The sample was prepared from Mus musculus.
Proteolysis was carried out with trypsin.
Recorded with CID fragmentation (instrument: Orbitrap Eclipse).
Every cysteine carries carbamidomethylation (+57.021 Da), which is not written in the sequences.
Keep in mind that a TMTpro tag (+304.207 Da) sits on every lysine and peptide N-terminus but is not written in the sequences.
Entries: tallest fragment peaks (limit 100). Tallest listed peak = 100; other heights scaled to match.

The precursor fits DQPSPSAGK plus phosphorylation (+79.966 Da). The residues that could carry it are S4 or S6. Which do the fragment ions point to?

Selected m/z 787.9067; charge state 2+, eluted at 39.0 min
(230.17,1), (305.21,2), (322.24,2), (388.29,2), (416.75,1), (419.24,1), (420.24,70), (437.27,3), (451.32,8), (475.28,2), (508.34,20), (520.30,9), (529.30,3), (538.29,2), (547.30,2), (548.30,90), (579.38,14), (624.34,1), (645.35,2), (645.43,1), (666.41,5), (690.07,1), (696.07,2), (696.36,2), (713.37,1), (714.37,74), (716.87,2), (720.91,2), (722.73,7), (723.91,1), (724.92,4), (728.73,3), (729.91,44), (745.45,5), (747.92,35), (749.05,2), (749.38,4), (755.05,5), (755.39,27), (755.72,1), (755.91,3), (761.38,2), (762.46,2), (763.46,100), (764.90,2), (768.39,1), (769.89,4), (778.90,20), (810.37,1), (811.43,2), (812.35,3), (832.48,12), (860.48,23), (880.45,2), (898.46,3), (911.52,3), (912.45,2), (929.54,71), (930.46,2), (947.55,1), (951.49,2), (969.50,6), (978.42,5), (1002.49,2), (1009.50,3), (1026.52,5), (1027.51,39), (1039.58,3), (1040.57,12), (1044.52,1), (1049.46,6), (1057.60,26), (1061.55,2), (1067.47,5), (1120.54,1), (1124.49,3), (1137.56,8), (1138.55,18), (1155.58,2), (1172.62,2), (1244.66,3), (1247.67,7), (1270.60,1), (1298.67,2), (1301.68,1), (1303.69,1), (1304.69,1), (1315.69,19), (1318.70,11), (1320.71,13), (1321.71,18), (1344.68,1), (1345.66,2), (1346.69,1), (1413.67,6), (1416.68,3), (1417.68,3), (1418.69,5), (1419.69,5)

Modification site S4, peptide DQPS[+79.9663]PSAGK. y4 at 666.41, y5 at 763.46 and b4 at 812.35 will fit S4 but will not fit S6.

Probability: 99%
Labelled peaks:
305.21 → cleaved tag
416.75 → y6-98^2
420.24 → b1
451.32 → y1
508.34 → y2
520.30 → a2
529.30 → y8-98^2
548.30 → b2
579.38 → y3
645.35 → b3
666.41 → y4
714.37 → b4-98
745.45 → y5-18
763.46 → y5
778.90 → precursor-18^2
811.43 → b5-98
812.35 → b4
832.48 → y6-98
898.46 → b6-98
912.45 → y6-18
929.54 → y7-98
930.46 → y6
969.50 → b7-98
978.42 → b6-18
1009.50 → y7-18
1026.52 → b8-98
1027.51 → y7
1049.46 → b7-18
1057.60 → y8-98
1067.47 → b7
1124.49 → b8
1137.56 → y8-18
1138.55 → y8-17
1155.58 → y8